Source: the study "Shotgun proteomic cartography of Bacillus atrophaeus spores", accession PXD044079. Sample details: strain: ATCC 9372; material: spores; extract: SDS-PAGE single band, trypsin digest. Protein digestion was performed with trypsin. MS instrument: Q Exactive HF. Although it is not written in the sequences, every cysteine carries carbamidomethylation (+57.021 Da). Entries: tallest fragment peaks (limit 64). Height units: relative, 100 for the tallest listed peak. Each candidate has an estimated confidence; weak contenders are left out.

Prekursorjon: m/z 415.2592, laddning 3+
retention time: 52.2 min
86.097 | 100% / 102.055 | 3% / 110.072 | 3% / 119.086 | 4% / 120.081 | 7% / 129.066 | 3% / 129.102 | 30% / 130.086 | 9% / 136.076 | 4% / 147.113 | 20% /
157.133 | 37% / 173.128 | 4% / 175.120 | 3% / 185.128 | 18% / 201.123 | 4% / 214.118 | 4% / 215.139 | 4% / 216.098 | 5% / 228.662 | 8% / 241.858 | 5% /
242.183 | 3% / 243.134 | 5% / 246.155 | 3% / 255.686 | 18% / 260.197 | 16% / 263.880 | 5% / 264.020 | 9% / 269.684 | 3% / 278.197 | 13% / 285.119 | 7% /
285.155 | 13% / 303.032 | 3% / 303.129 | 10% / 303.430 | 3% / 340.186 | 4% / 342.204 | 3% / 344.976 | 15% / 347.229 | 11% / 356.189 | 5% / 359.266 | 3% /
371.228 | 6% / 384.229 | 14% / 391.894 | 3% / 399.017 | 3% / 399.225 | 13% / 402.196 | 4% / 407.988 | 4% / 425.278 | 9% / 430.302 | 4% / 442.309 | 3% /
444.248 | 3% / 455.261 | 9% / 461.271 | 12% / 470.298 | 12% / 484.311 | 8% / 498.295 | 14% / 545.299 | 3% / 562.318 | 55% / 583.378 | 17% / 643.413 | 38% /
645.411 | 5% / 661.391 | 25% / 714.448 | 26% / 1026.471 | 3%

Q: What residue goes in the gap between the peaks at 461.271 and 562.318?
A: gap=101.047; residue=threonine (T); residue mass=101.048

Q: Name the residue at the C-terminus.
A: Lysine, K.

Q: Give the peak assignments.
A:
- immonium L/I, 86.097
- immonium E, 102.055
- y1-H2O, 129.102
- y1-NH3, 130.086
- y1, 147.113
- b2, 242.183
- y2, 260.197
- internal TNS-H2O, 285.119
- internal TNS, 303.129
- internal ELV, 342.204
- y3, 347.229
- b3, 371.228
- internal VTNS, 402.196
- y4-NH3, 444.248
- y4, 461.271
- internal KELV, 470.298
- b4, 484.311
- y5-NH3, 545.299
- y5, 562.318
- b5, 583.378
- y6, 661.391

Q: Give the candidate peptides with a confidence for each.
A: IKELVVTNSIK
Certainty: high, 99%
Further peaks fit a co-eluting peptide: LAGGVAVIK, 2+, precursor 414.27. Ions: b2 185.128, y3 359.266, y4 430.302, y7 643.413, y8 714.448